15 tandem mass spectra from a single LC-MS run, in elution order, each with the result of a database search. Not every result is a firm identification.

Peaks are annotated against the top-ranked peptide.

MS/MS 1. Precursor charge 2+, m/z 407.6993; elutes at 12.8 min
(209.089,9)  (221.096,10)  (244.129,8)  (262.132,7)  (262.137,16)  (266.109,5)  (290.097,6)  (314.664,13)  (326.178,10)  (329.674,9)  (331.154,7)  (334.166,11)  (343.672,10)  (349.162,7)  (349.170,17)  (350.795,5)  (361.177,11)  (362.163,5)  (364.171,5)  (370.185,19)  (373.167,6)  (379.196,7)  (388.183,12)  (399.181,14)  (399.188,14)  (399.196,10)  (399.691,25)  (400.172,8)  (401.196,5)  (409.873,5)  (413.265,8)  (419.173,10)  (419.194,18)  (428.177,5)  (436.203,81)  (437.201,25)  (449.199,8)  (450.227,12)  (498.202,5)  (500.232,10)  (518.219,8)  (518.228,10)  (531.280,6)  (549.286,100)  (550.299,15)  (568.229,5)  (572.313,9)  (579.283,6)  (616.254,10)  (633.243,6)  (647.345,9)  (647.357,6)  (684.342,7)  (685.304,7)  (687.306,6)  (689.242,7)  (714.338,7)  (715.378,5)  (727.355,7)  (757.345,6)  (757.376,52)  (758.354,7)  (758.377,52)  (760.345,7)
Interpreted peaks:
mz,ion
549.286,y5+
436.203,y4+
757.376,y7+
370.185,y7-H2O++
349.170,y3+
262.137,y2+
399.188,prec-NH3++
314.664,y6-H2O++
419.173,y4-NH3+
500.232,PLSSD internal
209.089,Q(-17.03)P internal
244.129,y2-H2O+
449.199,b5-NH3+
331.154,y3-H2O+
379.196,b4+
290.097,SSD internal
531.280,y5-H2O+
362.163,b4-NH3+
266.109,b3+
Rank 1: GQ(-17.03)PLSSDK - less likely
Precursor neutral mass: 813.384 Da

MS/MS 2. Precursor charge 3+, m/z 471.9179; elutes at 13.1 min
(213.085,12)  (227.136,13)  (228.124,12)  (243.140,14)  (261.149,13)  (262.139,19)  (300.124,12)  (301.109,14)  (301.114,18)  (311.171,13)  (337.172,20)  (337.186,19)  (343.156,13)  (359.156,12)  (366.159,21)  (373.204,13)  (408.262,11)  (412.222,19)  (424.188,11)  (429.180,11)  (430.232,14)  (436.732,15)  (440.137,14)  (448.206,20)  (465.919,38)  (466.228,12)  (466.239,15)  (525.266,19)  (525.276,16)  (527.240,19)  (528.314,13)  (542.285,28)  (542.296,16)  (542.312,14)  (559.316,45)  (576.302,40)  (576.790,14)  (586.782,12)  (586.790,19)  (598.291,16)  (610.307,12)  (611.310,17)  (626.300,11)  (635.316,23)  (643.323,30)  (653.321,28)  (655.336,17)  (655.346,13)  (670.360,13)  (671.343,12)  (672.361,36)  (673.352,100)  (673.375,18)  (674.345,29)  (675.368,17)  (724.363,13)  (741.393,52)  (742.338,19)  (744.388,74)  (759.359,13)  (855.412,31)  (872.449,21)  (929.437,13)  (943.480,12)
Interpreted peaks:
mz,ion
673.352,y6+
744.388,y7+
741.393,b7+
576.302,y5+
465.919,prec-H2O+++
855.412,y8-NH3+
643.323,y12++
653.321,b6-NH3+
872.449,y8+
448.206,y4+
262.139,y2+
337.186,y6++
412.222,PKAD internal
525.266,b5-NH3+
301.114,NDA internal
655.336,y6-H2O+
542.296,b5+
466.239,prec-NH3+++
436.732,y8++
724.363,b7-NH3+
670.360,b6+
359.156,y3-H2O+
586.782,y11++
943.480,y9+
Rank 1: KLNDAQAPKADN(+0.98)K - almost certain
Precursor error: +4.2 ppm
Precursor neutral mass: 1412.732 Da
Order not shown by the fragments: N3-D4, A10-D11, N12-K13

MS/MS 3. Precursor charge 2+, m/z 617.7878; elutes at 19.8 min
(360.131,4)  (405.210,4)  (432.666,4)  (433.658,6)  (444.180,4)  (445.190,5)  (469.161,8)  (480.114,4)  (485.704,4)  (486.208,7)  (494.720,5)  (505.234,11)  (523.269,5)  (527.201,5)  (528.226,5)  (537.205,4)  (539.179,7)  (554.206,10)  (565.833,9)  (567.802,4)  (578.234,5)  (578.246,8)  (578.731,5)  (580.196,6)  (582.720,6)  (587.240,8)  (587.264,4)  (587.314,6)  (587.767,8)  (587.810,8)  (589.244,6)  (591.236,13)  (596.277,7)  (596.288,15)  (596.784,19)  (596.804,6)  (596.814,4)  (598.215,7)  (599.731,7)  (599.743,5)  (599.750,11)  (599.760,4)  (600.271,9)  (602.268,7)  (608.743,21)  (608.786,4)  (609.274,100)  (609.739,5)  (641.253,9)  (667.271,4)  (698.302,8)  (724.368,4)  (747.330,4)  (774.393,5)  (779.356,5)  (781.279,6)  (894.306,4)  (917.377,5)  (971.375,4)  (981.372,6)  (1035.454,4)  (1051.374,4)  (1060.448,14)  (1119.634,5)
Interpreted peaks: no assignments
Rank 1: no peptide assigned
Precursor neutral mass: 1233.561 Da

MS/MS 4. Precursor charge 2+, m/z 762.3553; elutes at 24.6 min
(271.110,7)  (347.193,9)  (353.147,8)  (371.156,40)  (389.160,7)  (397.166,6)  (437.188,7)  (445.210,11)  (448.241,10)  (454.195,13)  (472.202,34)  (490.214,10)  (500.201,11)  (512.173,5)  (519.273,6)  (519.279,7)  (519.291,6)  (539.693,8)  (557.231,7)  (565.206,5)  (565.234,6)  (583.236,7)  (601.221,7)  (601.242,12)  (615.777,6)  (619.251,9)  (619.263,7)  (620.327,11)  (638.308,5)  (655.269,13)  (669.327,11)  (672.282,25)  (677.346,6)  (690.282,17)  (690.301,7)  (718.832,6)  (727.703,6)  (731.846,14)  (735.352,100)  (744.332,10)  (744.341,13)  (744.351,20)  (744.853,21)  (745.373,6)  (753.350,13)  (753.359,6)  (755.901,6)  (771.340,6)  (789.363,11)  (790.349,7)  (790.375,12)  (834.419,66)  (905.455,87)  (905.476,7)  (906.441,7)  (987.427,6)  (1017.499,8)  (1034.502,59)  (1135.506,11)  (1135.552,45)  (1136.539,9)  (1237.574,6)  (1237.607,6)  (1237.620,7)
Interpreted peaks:
mz,ion
735.352,y7+
905.455,y9+
834.419,y8+
1034.502,y10+
1135.552,y11+
371.156,b4-H2O+
472.202,b5-H2O+
672.282,b7-H2O+
753.350,prec-H2O++
601.242,b6-H2O+
669.327,y13++
620.327,y6+
789.363,b8+
490.214,b5+
448.241,y4+
347.193,y3+
690.301,b7+
519.279,y5+
389.160,b4+
619.263,b6+
771.340,b8-H2O+
987.427,b10-H2O+
Rank 1: GETTTEAVDTATAEK - more likely than not
Precursor neutral mass: 1522.696 Da

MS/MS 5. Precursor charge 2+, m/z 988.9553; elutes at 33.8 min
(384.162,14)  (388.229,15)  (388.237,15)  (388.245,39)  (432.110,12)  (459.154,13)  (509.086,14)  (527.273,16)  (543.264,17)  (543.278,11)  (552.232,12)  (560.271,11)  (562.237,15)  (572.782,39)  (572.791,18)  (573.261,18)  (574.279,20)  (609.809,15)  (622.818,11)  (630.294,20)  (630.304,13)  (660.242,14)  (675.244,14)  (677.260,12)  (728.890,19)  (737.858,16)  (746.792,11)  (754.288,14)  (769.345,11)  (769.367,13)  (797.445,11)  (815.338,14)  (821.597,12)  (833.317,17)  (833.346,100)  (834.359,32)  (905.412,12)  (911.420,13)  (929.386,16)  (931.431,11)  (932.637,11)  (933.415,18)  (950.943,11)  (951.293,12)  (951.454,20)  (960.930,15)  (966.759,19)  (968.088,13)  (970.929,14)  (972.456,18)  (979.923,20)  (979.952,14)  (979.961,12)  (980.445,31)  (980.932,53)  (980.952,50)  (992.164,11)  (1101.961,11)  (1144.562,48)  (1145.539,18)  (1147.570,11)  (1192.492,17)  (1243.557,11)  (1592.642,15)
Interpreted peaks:
mz,ion
833.346,b8+
980.952,prec-NH3++ 13C
1144.562,y10+
388.245,y3+
572.782,y10++
980.445,prec-NH3++
630.294,y11++
543.264,y5-NH3+
929.386,y8-NH3+
815.338,b8-H2O+
979.952,prec-H2O++
769.367,y7-NH3+
Rank 1: VSGSC(+57.02)NIDVVC(+57.02)PEGDGRR - about even
Precursor neutral mass: 1975.896 Da

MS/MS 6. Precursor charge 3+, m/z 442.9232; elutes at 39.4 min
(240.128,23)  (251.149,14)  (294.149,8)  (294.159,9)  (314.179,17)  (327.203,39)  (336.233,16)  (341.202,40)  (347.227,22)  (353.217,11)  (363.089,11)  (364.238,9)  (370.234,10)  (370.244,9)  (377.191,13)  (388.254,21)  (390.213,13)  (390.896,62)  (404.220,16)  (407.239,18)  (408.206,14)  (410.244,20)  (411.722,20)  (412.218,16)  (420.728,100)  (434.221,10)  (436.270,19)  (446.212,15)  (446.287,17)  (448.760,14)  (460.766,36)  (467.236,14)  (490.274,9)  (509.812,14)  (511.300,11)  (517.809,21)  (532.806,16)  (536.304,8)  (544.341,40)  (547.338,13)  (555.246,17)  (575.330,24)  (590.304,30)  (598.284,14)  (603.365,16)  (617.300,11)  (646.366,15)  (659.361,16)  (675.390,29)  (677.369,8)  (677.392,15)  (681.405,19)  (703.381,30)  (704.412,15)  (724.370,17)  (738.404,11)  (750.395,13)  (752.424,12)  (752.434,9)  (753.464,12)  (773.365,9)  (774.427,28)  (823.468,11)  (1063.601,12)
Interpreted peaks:
mz,ion
420.728,b8++
390.896,y12+++
341.202,y7++
544.341,y6+
327.203,GVGI internal
460.766,y10++
575.330,b5+
388.254,y4+
411.722,b8-H2O++
681.405,y7+
407.239,b3+
646.366,b6+
377.191,PAAH internal
353.217,IPAA internal
823.468,y9+
370.244,y4-H2O+
752.434,y8+
294.159,b2+
Rank 1: (+43.01)-LHIPAAHGVGIAK - more likely than not
Precursor neutral mass: 1325.748 Da

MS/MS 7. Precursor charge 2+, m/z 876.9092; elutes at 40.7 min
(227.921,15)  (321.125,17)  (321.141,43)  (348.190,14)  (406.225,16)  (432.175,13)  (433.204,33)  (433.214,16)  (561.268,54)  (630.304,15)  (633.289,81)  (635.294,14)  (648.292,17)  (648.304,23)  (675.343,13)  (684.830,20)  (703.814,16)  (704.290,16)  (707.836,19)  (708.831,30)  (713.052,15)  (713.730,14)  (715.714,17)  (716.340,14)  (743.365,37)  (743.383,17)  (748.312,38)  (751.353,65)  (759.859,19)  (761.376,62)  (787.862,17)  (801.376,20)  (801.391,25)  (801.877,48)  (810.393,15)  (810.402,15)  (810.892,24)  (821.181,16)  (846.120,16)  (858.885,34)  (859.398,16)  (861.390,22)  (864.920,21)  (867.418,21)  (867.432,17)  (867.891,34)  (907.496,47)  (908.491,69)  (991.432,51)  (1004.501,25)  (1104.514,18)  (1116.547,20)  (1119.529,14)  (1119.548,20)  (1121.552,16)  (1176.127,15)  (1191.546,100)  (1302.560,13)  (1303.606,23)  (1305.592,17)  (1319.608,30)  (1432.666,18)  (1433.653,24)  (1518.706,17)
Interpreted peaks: no assignments
Rank 1: no confident match
Precursor neutral mass: 1751.804 Da

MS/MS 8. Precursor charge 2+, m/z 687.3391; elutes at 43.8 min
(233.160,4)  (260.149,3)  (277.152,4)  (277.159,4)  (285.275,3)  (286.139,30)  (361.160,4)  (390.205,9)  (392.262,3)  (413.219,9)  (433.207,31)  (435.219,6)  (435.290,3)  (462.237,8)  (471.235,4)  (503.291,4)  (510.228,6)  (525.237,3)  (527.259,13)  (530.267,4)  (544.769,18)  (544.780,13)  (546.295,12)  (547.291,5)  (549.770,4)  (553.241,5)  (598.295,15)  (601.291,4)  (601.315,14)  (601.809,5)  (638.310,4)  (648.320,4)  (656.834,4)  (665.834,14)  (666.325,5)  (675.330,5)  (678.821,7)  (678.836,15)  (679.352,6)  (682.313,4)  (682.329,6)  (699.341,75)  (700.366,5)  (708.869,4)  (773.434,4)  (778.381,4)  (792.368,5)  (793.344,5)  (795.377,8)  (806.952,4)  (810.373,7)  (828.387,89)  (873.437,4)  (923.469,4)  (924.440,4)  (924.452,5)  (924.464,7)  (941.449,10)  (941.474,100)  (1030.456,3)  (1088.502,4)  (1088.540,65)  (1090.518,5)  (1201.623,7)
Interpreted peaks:
mz,ion
941.474,y8+
828.387,y7+
699.341,y6+
1088.540,y9+
433.207,b3+
286.139,b2+
544.769,y9++
598.295,y5+
601.315,y10++
527.259,y4+
546.295,b4+
413.219,y3+
390.205,FLE internal
462.237,y8-H2O++
678.821,prec-NH3++
810.373,y7-H2O+
1201.623,y10+
510.228,y4-NH3+
675.330,b5+
503.291,IFLE internal
924.440,y8-NH3+
549.770,b9++
923.469,y8-H2O+
471.235,y8++
682.313,y6-NH3+
Rank 1: (+43.01)-EIFLETANHEK - highly likely
Precursor error: +1.0 ppm
Precursor neutral mass: 1372.664 Da
Order not shown by the fragments: E10-K11

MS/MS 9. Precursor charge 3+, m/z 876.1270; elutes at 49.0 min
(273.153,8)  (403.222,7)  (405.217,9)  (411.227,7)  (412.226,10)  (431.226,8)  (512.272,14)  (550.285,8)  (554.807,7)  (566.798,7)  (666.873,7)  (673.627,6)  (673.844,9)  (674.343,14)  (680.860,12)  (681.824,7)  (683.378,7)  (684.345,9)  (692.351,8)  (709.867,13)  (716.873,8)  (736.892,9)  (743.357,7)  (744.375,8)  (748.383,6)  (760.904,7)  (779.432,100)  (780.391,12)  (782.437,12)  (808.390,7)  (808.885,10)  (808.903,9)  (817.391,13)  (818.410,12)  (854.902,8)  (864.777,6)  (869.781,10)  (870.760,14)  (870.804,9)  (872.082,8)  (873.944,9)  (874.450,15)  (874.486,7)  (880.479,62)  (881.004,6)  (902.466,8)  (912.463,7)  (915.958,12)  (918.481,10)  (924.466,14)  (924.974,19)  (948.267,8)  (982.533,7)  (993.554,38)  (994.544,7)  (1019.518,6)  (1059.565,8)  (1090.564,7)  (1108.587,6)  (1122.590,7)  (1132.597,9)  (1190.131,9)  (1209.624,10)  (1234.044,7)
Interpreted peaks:
mz,ion
779.432,y7+
880.479,y8+
993.554,y9+
924.974,b17++ 13C
874.450,b16++ 13C
512.272,y4+
924.466,b17++
817.391,b15++
915.958,b17-NH3++
680.860,b12++
808.885,b15-NH3++
873.944,b16++
1132.597,b10+
550.285,b5+
431.226,b4-H2O+
1090.564,y10-H2O+
566.798,b10++
808.390,b15-H2O++
554.807,y10++
411.227,y3+
1108.587,y10+
Rank 1: TFTVTEKPEVIDASDLTPAVTTYK - about even
Precursor neutral mass: 2625.359 Da

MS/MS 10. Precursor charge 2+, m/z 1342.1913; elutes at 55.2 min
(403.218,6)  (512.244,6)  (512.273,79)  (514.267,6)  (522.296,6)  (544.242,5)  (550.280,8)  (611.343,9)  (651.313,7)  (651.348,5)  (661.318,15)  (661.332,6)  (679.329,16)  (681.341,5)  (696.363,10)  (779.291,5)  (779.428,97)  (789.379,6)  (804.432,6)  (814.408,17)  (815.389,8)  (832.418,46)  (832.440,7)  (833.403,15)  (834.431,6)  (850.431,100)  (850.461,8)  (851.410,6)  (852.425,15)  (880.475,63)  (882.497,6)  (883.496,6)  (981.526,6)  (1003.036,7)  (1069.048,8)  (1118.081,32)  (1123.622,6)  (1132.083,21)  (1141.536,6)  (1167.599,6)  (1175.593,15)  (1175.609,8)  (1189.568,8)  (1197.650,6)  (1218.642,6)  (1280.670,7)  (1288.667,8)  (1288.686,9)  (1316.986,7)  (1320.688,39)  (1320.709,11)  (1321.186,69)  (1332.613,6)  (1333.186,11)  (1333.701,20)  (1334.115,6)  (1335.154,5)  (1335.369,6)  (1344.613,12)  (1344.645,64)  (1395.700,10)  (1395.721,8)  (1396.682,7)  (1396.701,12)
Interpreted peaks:
mz,ion
850.431,b7+
779.428,y7+
512.273,y4+
880.475,y8+
832.418,b7-H2O+
1118.081,y20++
1333.701,prec-NH3++
679.329,b6+
661.318,b6-H2O+
833.403,b7-NH3+
1175.593,b10+
1396.701,y13+ 13C
1333.186,prec-H2O++
1395.700,y13+
611.343,y5+
1288.686,b11+
550.280,b5+
1280.670,y12+
1003.036,y18++
804.432,y15++
522.296,a5+
1167.599,y21++
Rank 1: TFTVTEK(+43.01)PEVIDASELTPAVTTYK - highly likely
Precursor error: +1.5 ppm
Precursor neutral mass: 2682.368 Da
Order not shown by the fragments: T1-T3, P8-E9, A13-L16, P18-A19, T21-K24

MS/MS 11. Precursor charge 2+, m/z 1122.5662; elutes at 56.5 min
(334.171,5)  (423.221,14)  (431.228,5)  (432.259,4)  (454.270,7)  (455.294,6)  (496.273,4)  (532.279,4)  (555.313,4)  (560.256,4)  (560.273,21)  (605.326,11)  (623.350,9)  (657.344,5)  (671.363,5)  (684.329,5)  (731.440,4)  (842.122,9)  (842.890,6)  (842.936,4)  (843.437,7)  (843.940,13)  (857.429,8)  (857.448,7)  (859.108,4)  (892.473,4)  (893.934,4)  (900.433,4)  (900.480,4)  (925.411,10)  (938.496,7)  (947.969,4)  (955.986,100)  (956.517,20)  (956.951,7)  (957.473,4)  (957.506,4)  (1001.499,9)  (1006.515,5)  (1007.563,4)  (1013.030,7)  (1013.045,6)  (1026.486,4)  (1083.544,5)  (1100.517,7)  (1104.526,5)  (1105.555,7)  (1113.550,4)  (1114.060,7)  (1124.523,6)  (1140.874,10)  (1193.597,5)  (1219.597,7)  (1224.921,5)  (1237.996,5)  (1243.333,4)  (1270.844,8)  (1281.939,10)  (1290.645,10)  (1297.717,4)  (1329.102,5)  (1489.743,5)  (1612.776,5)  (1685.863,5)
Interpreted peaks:
mz,ion
955.986,y18++
560.273,b5+
956.517,b9+
423.221,PEPV internal
843.940,y16++ 13C2
1001.499,y10+
843.437,y16++ 13C
857.448,b8+
938.496,b9-H2O+
1114.060,prec-NH3++
431.228,b4+
334.171,b3+
532.279,a5+
842.936,y16++
1113.550,prec-H2O++
Rank 1: GYLPEPVTVTWNSGTLTN(-17.03)GVR - less likely; else GYLPEPVTVTWN(-17.03)SGTLTNGVR - less likely
The site of the modification is ambiguous.
Precursor neutral mass: 2243.118 Da

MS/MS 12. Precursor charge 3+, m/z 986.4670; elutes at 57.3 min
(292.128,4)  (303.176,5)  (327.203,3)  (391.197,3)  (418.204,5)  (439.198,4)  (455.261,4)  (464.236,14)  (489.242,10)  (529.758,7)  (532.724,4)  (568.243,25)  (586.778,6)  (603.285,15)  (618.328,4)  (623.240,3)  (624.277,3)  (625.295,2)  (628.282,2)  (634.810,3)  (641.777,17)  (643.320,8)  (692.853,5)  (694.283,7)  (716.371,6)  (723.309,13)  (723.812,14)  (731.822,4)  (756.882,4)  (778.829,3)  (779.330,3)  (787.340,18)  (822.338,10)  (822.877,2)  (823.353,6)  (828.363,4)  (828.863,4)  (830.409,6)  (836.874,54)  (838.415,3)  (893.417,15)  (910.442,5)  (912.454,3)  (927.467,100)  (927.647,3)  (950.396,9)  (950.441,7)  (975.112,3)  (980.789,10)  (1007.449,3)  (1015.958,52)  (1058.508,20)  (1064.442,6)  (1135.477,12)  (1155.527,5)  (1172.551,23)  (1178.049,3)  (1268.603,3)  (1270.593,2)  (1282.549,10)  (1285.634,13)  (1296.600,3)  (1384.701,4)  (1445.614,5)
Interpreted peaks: no assignments
Rank 1: unidentified
Precursor neutral mass: 2956.379 Da

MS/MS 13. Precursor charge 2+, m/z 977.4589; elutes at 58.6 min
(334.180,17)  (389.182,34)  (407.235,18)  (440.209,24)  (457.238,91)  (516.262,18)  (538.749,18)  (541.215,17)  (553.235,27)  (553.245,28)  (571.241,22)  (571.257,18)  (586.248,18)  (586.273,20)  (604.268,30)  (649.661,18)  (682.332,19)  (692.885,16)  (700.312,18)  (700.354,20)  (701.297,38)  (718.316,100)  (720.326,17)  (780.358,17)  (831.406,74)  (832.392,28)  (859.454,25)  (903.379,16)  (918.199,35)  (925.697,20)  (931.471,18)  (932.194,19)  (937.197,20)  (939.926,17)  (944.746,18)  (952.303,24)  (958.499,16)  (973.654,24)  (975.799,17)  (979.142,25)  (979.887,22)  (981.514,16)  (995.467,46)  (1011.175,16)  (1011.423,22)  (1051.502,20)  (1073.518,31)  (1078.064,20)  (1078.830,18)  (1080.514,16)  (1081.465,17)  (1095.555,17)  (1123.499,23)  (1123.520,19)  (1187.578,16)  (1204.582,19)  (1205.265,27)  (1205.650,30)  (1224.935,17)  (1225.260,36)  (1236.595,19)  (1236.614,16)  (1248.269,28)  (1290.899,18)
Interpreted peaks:
mz,ion
718.316,b6+
457.238,y4+
831.406,y7+
701.297,b6-NH3+
1073.518,y9+
604.268,y5+
553.235,b5-H2O+
440.209,y4-NH3+
1123.499,b9+
571.241,b5+
1236.595,b10+
700.312,b6-H2O+
Rank 1: EQQNAFYEILNM(+15.99)PNLN - highly likely
Precursor error: +4.8 ppm
Precursor neutral mass: 1952.903 Da
Order not shown by the fragments: E1-A5, E8-I9, P13-N16

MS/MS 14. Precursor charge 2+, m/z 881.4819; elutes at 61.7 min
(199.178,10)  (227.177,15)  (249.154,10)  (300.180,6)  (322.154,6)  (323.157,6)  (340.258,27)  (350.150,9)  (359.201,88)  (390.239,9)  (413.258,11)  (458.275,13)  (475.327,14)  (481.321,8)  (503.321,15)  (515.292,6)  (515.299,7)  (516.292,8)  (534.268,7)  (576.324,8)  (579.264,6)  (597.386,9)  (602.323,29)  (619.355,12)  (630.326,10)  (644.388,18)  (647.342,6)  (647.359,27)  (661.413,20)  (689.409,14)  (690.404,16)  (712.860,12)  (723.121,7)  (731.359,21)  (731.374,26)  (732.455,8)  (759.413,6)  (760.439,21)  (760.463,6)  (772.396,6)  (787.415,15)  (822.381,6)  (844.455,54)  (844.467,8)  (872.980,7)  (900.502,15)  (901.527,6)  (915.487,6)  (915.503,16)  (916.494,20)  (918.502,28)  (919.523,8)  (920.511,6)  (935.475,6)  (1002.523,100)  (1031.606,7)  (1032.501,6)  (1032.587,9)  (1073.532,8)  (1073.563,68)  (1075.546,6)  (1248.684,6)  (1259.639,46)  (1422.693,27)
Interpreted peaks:
mz,ion
359.201,y3+
844.455,y8+
1259.639,y12+
602.323,y6+
340.258,b3+
731.374,y7+
227.177,b2+
900.502,b8-H2O+
503.321,b4+
475.327,a4+
458.275,y4+
199.178,a2+
630.326,y12++
390.239,LIY internal
872.980,prec-NH3++
1031.606,b9+
759.413,y14-H2O++
515.292,y5+
Rank 1: LLIYK(+27.99)ASTLESGVPSR - more likely than not; else LLIYKAST(+27.99)LESGVPSR - less likely; else LLIYKAS(+27.99)TLESGVPSR - less likely
The site of the modification is ambiguous.
Precursor neutral mass: 1760.949 Da

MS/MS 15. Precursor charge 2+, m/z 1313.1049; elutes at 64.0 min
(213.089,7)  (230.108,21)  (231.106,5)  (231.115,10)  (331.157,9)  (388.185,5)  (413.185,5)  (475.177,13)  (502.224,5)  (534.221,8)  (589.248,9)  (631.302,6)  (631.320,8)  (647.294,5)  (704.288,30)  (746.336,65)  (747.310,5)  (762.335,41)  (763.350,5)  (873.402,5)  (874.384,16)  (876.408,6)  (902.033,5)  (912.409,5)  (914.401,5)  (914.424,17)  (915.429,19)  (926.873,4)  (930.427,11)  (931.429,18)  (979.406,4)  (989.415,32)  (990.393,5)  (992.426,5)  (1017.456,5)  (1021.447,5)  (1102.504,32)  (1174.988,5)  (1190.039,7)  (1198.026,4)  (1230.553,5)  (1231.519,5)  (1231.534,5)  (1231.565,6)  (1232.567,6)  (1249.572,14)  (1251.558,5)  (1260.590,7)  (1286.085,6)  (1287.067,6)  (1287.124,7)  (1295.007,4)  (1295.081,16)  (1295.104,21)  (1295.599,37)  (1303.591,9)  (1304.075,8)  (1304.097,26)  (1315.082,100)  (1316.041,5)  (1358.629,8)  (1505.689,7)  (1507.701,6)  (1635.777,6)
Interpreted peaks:
mz,ion
762.335,b13++
1304.097,prec-H2O++ 13C
1303.591,prec-H2O++
1304.075,prec-NH3++
1505.689,y13+
1232.567,y11+ 13C2
1231.565,y11+ 13C
1230.553,y11+
Rank 1: YSGSERLDPNQFEEPDIDNAATR selected as M+1 - less likely; else YSGSERLDPNQFEEPDIDN(+0.98)AATR - less likely; else YSGSERLDPN(+0.98)QFEEPDIDNAATR - less likely
The 1 Da shift has two readings: isotope or deamidation.
Precursor neutral mass: 2624.195 Da (M+1 peak)

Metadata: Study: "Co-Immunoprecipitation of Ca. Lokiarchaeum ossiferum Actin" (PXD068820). Source organism: Candidatus Lokiarchaeum ossiferum. Mild formaldehyde crosslinking, detergent lysis, anti-Lokiactin or IgG magnetic-bead IP; on-bead LysC/trypsin digestion, C18 StageTips; nanoLC (Aurora C18, 60 min gradient) on timsTOF HT in DDA-PASEF mode; FragPipe label-free quantification. Protein cleavage by trypsin. Measured on timsTOF HT.